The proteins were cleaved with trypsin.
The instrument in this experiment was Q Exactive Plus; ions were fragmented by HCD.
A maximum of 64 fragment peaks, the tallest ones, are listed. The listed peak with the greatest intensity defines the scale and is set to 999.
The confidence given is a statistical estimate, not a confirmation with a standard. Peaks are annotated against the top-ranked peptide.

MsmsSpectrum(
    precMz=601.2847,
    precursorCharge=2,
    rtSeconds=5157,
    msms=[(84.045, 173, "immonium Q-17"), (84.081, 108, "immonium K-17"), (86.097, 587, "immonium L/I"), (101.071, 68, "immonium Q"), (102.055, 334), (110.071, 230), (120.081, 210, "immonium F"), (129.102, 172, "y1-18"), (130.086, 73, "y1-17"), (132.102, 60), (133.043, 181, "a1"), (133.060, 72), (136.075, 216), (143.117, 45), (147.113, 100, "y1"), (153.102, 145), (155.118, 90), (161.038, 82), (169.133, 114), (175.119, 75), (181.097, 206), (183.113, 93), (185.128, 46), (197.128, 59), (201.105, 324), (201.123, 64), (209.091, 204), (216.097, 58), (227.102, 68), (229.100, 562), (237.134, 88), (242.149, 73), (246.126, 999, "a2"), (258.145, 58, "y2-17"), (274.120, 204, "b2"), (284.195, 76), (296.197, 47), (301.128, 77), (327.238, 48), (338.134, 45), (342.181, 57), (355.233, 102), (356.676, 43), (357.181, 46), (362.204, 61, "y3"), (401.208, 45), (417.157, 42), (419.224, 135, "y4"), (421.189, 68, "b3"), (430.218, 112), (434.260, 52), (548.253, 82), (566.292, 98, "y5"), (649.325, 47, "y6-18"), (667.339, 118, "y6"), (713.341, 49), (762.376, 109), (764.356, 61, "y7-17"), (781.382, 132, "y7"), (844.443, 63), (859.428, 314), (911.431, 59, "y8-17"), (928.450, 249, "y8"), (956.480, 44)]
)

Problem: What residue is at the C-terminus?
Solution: It is lysine (K).

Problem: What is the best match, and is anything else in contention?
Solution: C(+57.02)LFNTFGSQK
Est. probability: 0.99